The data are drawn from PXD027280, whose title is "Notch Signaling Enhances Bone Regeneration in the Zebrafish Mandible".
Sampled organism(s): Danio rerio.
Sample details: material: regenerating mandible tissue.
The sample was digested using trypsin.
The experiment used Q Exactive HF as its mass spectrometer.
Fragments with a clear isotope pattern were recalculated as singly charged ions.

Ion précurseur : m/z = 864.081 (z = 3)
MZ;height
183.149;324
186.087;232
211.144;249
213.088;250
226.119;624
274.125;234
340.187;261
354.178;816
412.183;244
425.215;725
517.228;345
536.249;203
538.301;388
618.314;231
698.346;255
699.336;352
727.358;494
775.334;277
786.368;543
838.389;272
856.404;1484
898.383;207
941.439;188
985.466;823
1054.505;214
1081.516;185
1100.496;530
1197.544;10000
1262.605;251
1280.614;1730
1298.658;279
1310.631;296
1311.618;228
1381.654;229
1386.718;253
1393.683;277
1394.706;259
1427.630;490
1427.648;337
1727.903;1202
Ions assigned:
1197.54	y10
1280.61	b12
856.40	b8
985.47	y8
354.18	int PQQ
425.22	int PQQA
226.12	int PQ
786.37	y6
1100.50	y9
727.36	b7
538.30	int PQQAI
699.34	y5
517.23	b5
183.15	int PI-28
1310.63	y11
1393.68	b13
838.39	b8-18
340.19	int PIE
1262.61	b12-18
213.09	int DP
211.14	int PI
412.18	int PDAQ
1381.65	y12
1081.52	b10
Match: GTKDDPIEPQQAIPDAQSFEFEK
Match confidence: 0.99
Molecular formula: C114H172N28O41
Theoretical neutral mass: 2589.2235 Da
Order not fixed by the main ion series: G1-D5, P6-I7, P9-Q10, A16-Q17, F19-K23